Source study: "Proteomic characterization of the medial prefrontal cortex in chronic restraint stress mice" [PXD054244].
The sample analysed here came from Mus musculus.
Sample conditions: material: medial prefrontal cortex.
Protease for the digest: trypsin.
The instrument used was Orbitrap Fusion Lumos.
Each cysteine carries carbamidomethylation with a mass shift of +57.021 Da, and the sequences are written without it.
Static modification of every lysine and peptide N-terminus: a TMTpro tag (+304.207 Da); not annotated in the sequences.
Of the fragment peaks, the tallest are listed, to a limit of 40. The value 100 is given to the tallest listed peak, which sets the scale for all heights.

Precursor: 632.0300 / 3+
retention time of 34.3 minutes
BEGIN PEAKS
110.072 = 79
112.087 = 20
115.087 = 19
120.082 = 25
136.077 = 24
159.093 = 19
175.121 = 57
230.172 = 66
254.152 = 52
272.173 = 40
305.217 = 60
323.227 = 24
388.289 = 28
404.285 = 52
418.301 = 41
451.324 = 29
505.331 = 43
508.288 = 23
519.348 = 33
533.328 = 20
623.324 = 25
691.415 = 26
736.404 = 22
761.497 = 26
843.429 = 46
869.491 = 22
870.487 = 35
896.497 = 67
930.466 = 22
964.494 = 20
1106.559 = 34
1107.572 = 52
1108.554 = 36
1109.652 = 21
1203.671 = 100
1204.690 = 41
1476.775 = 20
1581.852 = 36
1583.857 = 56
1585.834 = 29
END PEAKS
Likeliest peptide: LSWPESEGKPR
How sure: 0.99
Other contenders: n/a
PTMs: only the fixed ones
Formula: C73[13C]14H138N18[15N]4O24
Intensity explained: 30%
Backbone bonds with an ion: 6 of 10
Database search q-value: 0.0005
From protein: Arf-GAP with GTPase, ANK repeat and PH domain-containing protein 2 (Agap2, Q3UHD9)
Taxon: Mus musculus
Residues the ladder does not order: P4-E7, G8-K9
Fragment assignments: immonium R-17 = 112.087, immonium W = 159.093, y1 = 175.121, y2 = 272.173, tag ion = 305.217, b1 = 418.301, b2 = 505.331, b3 = 691.415, y4 = 761.497, y8 = 1203.671, y10 = 1476.775